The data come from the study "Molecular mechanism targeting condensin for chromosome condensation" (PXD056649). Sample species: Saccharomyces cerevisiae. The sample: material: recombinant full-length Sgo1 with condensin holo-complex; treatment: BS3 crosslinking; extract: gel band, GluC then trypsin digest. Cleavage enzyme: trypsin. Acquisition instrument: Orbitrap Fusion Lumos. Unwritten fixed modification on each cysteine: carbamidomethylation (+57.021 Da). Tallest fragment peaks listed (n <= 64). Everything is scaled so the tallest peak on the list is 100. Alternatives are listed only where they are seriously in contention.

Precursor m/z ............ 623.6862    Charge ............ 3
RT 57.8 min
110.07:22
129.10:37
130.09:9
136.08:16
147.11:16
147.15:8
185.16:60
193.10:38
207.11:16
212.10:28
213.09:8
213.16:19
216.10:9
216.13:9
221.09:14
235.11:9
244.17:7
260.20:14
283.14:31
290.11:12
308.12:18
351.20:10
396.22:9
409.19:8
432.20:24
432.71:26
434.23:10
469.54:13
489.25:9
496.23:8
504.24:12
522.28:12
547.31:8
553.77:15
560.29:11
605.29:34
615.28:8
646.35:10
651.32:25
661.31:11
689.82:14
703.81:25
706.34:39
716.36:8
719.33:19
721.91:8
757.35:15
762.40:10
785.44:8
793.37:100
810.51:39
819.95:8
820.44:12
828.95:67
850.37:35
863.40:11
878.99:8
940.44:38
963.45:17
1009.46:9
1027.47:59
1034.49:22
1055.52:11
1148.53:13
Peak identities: 828.95: y17++, 185.16: a2+, 810.51: y8+, 129.10: y1-H2O+, 213.16: b2+, 147.11: y1+, 260.20: y2+, 820.44: y17-NH3++, 130.09: y1-NH3+, 216.10: SGA internal, 785.44: y16++, 819.95: y17-H2O++
Ranking:
  LVSGATNSNSKPGSPVILK (confidence 0.90)
Mods: none
Elemental formula: C81H141N23O27
Calculated mass: 1868.0367 Da
Mass error: +0.0 ppm
Matched intensity: 24%
Bonds covered: 5 of 18
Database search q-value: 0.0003
Protein match: Metallothionein expression activator (ACE2, P21192)
Position in protein: 240-258
Protein's organism: Saccharomyces cerevisiae